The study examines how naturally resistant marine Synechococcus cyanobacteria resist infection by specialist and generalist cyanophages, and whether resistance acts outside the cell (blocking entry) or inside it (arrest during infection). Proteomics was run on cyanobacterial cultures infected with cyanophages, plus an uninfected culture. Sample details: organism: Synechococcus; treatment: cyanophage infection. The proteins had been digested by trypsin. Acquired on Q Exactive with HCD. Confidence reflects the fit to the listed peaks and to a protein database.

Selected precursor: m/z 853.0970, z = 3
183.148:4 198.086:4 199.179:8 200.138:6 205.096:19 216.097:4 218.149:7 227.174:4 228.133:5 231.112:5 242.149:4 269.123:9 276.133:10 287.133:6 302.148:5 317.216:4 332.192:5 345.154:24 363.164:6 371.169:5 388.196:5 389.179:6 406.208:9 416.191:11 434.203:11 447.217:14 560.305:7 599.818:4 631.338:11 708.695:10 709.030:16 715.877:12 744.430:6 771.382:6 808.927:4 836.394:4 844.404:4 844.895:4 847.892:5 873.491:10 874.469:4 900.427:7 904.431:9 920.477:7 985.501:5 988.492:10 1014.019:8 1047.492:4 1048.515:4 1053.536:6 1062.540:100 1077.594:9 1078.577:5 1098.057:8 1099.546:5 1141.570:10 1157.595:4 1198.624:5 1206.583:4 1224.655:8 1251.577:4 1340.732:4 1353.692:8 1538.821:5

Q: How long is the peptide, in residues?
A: Residue count: 24.

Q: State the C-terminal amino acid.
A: That is lysine (K).

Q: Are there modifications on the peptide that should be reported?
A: Yes, list carbamidomethylation on C10 and carbamidomethylation on K12.

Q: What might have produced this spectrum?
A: FGASAPGGTC(cam)LK(cam)EFGFTVENLVAK
Match confidence: 85%
Also possible: another sequence or form - 15%

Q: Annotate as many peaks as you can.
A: 198.09: int(GAS-H2O); 200.14: y2-H2O; 205.10: b2; 216.10: int(GAS); 218.15: y2; 228.13: int(NL); 276.13: b3; 287.13: int(GASA); 317.22: y3; 345.15: b4-H2O; 363.16: b4; 406.21: a5; 416.19: b5-H2O; 434.20: b5; 873.49: y8; 985.50: y17++; 1014.02: y18++; 1053.54: y19-H2O++; 1062.54: y19++; 1077.59: y10; 1098.06: y20++; 1141.57: y21++; 1224.66: y11; 1353.69: y12; 1538.82: y13

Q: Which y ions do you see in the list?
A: y2, y3, y8, y10, y11, y12, y13, y17, y18, y19, y20 and y21.